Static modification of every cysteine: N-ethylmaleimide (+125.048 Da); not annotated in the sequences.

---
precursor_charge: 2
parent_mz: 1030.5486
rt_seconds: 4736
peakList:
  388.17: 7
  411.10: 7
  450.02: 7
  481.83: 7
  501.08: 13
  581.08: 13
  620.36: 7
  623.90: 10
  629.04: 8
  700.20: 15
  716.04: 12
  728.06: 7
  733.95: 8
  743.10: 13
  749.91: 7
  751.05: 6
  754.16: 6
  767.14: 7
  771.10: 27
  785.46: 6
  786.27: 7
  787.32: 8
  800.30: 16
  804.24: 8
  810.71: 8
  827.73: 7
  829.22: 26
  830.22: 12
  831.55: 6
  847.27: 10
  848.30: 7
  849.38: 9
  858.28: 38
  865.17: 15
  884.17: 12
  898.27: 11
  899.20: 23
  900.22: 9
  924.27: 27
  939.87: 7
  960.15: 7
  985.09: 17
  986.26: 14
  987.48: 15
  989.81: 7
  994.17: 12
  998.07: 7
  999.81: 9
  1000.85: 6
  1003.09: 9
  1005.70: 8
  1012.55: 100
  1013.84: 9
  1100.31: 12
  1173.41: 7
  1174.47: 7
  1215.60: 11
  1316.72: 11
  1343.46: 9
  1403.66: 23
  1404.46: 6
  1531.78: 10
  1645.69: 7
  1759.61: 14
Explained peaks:
* 388.17 = y3
* 700.20 = y6
* 771.10 = y7
* 858.28 = y8
* 987.48 = y9
* 1100.31 = y10
* 1215.60 = y11
* 1316.72 = y12
* 1403.66 = y13
* 1531.78 = y14
* 1645.69 = y15
* 924.27 = y17^2+
* 960.15 = b9
* 754.16 = y7-NH3
* 1343.46 = b13-NH3
* 716.04 = a7
* 501.08 = y4 or a5
Shortlist:
1) LVTTNQSTDLESAAQILQK [secure]
PTMs: none
Monoisotopic mass: 2059.0797 Da
Mass error: +1.4 ppm
Backbone bonds with an ion: 12 of 18
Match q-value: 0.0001
Order taken from the database: L1-V2, A14-I16, L17-K19

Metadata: Enzyme: trypsin. Mass spectrometer: Orbitrap Fusion Lumos. Fragmentation method: CID. Fragment tolerance: 0.5 m/z.